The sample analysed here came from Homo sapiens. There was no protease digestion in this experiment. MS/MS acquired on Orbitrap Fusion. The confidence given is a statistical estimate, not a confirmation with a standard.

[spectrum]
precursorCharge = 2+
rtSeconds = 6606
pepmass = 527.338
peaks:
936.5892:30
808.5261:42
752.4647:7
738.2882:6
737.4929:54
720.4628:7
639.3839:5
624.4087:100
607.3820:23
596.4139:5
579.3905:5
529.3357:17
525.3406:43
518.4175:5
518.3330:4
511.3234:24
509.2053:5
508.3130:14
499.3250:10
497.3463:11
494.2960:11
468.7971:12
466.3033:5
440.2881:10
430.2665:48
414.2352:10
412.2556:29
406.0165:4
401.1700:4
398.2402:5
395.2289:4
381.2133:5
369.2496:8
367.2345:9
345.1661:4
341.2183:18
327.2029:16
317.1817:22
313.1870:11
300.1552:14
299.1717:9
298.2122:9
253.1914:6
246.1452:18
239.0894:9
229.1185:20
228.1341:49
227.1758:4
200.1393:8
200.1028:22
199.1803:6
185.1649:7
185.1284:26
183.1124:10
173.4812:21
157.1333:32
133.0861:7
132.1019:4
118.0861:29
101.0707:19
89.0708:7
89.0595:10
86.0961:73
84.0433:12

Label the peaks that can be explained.
y1+ = 118.0861, y2+ = 246.1452, y3+ = 317.1817, y4+ = 430.2665, y5+ = 529.3357, b2+ = 185.1284, b3+ = 298.2122, b4+ = 412.2556, b5+ = 525.3406, b6+ = 624.4087, b7+ = 737.4929, b8+ = 808.5261, b9+ = 936.5892, y2-H2O+ = 228.1341, y2-NH3+ = 229.1185, y3-H2O+ = 299.1717, y3-NH3+ = 300.1552, b4-NH3+ = 395.2289, b5-NH3+ = 508.3130, b6-NH3+ = 607.3820, b7-NH3+ = 720.4628, a2+ = 157.1333, a5+ = 497.3463, a6+ = 596.4139, precursor-H2O++ = 518.3330, internal-LI-CO = 199.1803, internal-AQ = 200.1028, internal-LI = 227.1758, internal-IAQ = 313.1870, internal-NLV = 327.2029, internal-LIN = 341.2183, internal-INLV = 440.2881, imm(Q-NH3) = 84.0433, imm(L/I) = 86.0961, imm(Q) = 101.0707

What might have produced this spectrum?
ALINLVIAQV
Conf.: 99%
Next best: none in contention

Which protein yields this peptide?
Ubiquitin carboxyl-terminal hydrolase 34 (USP34, Q70CQ2), residues 65 to 74.